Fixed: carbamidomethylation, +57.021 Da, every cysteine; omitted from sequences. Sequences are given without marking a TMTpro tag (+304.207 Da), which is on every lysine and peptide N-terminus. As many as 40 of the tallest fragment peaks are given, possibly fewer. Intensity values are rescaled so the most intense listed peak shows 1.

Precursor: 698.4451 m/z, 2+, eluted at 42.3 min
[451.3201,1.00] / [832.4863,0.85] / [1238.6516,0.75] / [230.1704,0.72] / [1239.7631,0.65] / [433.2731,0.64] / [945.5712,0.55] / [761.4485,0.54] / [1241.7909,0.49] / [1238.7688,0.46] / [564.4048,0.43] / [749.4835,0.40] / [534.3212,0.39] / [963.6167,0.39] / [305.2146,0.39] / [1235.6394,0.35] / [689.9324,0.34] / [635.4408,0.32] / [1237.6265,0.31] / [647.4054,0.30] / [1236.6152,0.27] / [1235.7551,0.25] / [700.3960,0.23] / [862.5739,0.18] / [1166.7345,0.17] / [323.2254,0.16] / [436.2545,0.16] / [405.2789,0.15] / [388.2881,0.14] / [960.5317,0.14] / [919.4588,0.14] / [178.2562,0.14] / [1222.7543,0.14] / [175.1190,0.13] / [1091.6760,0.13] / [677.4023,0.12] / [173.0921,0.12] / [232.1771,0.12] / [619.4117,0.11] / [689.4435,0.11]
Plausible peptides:
* QTLNAIK 0.99
Mods: only the fixed ones; Chemical formula: C50[13C]14H112N12[15N]4O17; Calculated monoisotopic mass: 1394.8742 Da; Mass error: +1.0 ppm; Intensity explained: 53%; Bond coverage: 6 of 6; Source protein: Eukaryotic translation initiation factor 5B (Eif5b, Q05D44); Protein positions: 965-971; Protein's organism: Mus musculus; Order taken from the database: none
Labelled peaks: 451.3201 y1+ | 564.4048 y2+ | 635.4408 y3+ | 749.4835 y4+ | 862.5739 y5+ | 963.6167 y6+ | 433.2731 b1+ | 534.3212 b2+ | 647.4054 b3+ | 761.4485 b4+ | 832.4863 b5+ | 945.5712 b6+ | 405.2789 a1+ | 619.4117 a3+ | 689.4435 precursor-H2O++ | 689.9324 precursor-NH3++ | 305.2146 tag ion

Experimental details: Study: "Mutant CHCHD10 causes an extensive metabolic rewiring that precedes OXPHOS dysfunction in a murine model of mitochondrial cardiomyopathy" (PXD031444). Species: Mus musculus. Conditions of this sample: material: heart. Proteins were subjected to digestion with trypsin. The peptide ions were fragmented by HCD; the mass spectrometer was Orbitrap Fusion Lumos.